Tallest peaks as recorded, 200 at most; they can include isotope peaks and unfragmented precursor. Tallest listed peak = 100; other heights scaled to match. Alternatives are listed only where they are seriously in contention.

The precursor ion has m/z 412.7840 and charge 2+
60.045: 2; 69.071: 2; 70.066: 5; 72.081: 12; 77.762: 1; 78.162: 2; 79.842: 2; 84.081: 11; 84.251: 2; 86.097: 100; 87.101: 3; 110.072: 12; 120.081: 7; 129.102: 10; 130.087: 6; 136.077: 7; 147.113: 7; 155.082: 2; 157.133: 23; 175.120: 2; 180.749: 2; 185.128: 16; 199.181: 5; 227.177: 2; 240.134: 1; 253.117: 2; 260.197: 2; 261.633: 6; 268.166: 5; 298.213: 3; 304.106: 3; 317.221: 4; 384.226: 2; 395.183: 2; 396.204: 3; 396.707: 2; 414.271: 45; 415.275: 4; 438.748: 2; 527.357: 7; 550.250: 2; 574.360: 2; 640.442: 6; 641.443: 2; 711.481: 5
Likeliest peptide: IAIIPGLK
How sure: 99%
Alternatives: none close
PTMs: none
Calculated monoisotopic mass: 823.5531 Da
Error: +0.4 ppm
Backbone bonds with an ion: 6 of 7
Order taken from the database: I4-P5
Peak identities:
  86.097 L/I immonium
  157.133 a2
  185.128 b2
  84.081 K-NH3 immonium
  129.102 y1-H2O
  147.113 y1
  527.357 y5
  130.087 y1-NH3
  640.442 y6
  70.066 P immonium
  199.181 II-CO internal
  711.481 y7
  268.166 IPG internal
  317.221 y3
  87.101 L/I immonium isotope
  298.213 b3
  227.177 II internal
  155.082 PG internal
  260.197 y2
  641.443 y6 isotope

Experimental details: Species sampled: Maribacter sp. MAR_2009_72. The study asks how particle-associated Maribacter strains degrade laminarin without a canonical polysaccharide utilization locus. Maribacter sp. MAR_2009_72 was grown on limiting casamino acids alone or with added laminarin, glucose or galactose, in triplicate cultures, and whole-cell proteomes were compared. Experimental condition: strain: MAR_2009_72 (DSM 29384); material: cells; medium: HaHa_100V with 0.3 g/L casamino acids; treatment: galactose; dose: 2 g/L; time: harvest at OD600 0.25. Protease used: trypsin. Precursors were fragmented using HCD; instrument: Q Exactive HF.